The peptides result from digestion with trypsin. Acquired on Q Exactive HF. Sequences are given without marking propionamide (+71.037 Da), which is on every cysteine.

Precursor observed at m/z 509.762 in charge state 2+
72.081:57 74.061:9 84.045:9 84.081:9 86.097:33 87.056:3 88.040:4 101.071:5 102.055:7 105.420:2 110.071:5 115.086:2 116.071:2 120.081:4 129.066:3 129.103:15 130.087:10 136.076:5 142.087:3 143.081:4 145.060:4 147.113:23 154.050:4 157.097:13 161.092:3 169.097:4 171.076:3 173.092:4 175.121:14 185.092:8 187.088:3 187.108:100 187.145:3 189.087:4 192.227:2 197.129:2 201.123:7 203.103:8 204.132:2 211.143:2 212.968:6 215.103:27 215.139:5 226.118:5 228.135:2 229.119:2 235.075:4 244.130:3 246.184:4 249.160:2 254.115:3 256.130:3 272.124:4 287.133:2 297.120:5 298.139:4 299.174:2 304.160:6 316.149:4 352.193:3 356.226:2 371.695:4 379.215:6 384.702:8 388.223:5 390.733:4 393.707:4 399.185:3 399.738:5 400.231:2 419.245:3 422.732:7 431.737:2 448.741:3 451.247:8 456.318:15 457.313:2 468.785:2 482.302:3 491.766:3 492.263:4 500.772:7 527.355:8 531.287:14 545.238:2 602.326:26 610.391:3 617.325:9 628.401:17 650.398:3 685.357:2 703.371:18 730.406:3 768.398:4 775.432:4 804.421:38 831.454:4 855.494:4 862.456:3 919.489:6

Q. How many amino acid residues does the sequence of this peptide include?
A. The peptide is 9 residues long.

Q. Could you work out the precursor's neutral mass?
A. 1017.509 Da, the result of (m/z minus 1.00728) times 2.

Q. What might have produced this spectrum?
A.
1. DVTTANLER 99%

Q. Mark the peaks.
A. {"175.12": "y1", "304.16": "y2", "531.29": "y4", "602.33": "y5", "703.37": "y6", "352.19": "y6 2+", "804.42": "y7", "215.10": "b2", "316.15": "b3", "287.13": "y2-NH3", "685.36": "y6-H2O", "393.71": "y7-H2O 2+", "298.14": "b3-H2O", "399.19": "b4-H2O", "88.04": "a1", "187.11": "a2", "173.09": "int. TA", "185.09": "int. TT-H2O", "201.12": "int. VT", "203.10": "int. TT", "228.14": "int. NL", "72.08": "imm. V", "74.06": "imm. T", "84.05": "imm. E-H2O", "86.10": "imm. L/I", "87.06": "imm. N", "102.06": "imm. E"}
Looks chimeric with: VGSM[+15.9949]TAPLVK/2 at m/z 509.78, with y1 147.11, b2 157.10, b3 244.13, y4 456.32, y5 527.36, y6 628.40, y9 919.49